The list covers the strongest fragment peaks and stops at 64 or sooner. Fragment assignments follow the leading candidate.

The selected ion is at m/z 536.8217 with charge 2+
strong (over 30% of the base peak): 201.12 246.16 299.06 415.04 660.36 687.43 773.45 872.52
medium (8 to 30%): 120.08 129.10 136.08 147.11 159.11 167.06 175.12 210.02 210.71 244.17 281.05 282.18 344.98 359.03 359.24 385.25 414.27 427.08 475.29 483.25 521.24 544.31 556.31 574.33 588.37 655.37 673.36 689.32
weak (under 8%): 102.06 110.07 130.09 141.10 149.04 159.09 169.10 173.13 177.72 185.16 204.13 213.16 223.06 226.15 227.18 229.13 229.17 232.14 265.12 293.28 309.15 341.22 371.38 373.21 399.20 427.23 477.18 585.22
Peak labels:
* 175.12 = y1
* 246.16 = y2
* 359.24 = y3
* 660.36 = y6
* 773.45 = y7
* 872.52 = y8
* 201.12 = b2
* 229.13 = y2-NH3
* 556.31 = y5-NH3
* 282.18 = b3-H2O
* 173.13 = a2
ID: VTVLSVDLAR, 0.99
Mods: none; Cleavages seen: 6 of 9; Order taken from the database: V1-T2, S5-D7

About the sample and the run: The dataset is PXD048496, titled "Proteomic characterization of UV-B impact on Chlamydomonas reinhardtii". Origin (species): Chlamydomonas reinhardtii. Experimental condition: material: cells, membrane-enriched pellet; treatment: UV-B; time: 16 h; medium: High Salt Medium. The enzyme used for digestion was trypsin. The mass spectrometer was Q Exactive HF.